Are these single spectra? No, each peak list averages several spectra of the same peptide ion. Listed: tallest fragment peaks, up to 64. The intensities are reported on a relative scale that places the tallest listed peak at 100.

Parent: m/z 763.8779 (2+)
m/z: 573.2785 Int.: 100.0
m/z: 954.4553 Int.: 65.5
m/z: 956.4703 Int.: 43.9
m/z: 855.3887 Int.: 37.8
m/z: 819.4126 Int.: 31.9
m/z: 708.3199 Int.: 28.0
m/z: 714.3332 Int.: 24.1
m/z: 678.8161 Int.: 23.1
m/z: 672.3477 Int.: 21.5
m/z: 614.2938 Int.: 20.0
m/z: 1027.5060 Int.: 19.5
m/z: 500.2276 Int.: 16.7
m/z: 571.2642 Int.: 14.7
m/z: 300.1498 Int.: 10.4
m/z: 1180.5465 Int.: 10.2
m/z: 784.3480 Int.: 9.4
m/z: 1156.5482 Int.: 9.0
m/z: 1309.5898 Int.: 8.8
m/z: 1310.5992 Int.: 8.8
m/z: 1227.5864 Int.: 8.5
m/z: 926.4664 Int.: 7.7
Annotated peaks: 573.2785 -> y5; 672.3477 -> y6; 819.4126 -> y7; 956.4703 -> y8; 1027.5060 -> y9; 1156.5482 -> y10; 1227.5864 -> y11; 614.2938 -> y11^2; 678.8161 -> y12^2; 714.3332 -> y13^2; 300.1498 -> b3; 500.2276 -> b5; 571.2642 -> b6; 708.3199 -> b7; 855.3887 -> b8; 954.4553 -> b9; 1180.5465 -> b11; 1309.5898 -> b12; 926.4664 -> a9; 1310.5992 -> b12 iso1
Top candidate: VAEAEAHFVPEEAK (confidence 99%)
Modifications: none; Chemical formula: C68H103N17O23; Theoretical neutral mass: 1525.7413 Da

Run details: The biological material was derived from Zea mays. The experiment used CID for fragmentation.